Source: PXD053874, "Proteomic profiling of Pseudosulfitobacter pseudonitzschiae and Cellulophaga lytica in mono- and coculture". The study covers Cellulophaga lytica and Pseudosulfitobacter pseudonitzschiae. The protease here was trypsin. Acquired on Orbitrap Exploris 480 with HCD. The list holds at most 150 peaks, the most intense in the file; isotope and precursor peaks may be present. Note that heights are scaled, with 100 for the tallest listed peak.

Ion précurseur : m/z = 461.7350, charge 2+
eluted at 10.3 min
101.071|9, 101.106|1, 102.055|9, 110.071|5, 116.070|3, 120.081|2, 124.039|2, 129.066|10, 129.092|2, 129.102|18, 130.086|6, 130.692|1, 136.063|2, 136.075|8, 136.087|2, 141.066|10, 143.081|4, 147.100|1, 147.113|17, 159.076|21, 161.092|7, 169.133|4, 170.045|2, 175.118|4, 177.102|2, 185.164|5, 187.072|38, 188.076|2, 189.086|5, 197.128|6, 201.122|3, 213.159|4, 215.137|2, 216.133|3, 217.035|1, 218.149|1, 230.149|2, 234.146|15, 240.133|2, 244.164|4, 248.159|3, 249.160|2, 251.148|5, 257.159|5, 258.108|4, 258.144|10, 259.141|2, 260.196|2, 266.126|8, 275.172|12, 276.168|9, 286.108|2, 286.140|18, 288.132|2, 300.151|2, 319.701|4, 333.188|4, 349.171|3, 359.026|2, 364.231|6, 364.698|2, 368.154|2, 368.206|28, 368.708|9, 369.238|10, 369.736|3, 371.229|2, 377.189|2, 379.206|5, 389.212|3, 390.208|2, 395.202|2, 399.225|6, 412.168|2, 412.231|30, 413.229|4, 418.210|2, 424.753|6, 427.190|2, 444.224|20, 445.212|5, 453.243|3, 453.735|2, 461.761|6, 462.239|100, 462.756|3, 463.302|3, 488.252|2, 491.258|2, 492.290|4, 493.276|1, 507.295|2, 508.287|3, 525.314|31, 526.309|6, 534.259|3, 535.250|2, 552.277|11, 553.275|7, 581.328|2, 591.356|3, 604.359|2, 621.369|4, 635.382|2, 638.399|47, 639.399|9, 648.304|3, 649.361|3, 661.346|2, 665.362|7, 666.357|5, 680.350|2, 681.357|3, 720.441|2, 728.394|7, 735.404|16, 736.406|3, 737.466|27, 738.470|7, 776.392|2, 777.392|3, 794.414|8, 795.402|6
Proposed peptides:
- GAEIYNGAK	0.99
Monoisotopic mass: 921.4556 Da
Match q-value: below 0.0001
Protein match: TonB-dependent receptor plug (Celly_2491, F0RI27)
Location: 895-903
Species: Cellulophaga lytica
Precursor neutral mass: 921.455 Da
Stretches of unproven order: G1-A2
Peak labels:
147.113: y1
218.149: y2
275.172: y3
389.212: y4
552.277: y5
665.362: y6
333.188: y6++
794.414: y7
129.066: b2
258.108: b3
534.259: b5
648.304: b6
129.102: y1-H2O
130.086: y1-NH3
201.122: y2-NH3
257.159: y3-H2O
258.144: y3-NH3
535.250: y5-NH3
776.392: y7-H2O
777.392: y7-NH3
101.071: a2
101.106: immonium K
102.055: immonium E
136.075: immonium Y
Another precursor seems to contribute: GEVLIHQK (2+), giving b2 187.072, b3 286.140, b4 399.225, y3 412.231, y4 525.314, y5 638.399, y6 737.466